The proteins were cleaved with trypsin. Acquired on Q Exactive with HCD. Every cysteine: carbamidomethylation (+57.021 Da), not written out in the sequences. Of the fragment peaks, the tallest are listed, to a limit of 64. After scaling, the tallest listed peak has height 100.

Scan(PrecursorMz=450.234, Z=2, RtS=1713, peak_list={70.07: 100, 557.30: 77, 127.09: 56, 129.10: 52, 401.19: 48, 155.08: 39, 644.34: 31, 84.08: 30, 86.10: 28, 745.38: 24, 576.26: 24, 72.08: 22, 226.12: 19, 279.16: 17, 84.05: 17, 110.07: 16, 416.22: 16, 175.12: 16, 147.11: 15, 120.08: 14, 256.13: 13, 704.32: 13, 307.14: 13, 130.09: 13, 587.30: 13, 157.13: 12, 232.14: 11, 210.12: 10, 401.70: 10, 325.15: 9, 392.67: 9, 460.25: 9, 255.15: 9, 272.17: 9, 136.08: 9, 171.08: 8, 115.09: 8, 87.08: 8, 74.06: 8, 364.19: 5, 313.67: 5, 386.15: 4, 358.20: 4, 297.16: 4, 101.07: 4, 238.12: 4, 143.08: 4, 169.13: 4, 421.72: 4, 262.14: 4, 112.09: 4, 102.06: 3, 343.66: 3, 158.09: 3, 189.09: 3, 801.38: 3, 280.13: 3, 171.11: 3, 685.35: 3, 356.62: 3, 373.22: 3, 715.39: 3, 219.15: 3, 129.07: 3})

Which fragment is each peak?
70.07	Imm-P
557.30	y5
127.09	a2
155.08	b2
644.34	y6
745.38	y7
279.16	y5^2
175.12	y1
256.13	b3
325.15	b4-18
460.25	y4
255.15	y2-17
272.17	y2
171.08	int TS-18
74.06	Imm-T
364.19	y7-18^2
313.67	y6-18^2
238.12	b3-18
421.72	y8^2
112.09	Imm-R-17
158.09	y1-17
189.09	int TS
373.22	y3

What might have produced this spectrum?
1) GPTSPSTPR: 99%

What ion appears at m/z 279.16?
m/z 279.16 represents y5^2, namely the last 5 residues (PSTPR), charge 2+.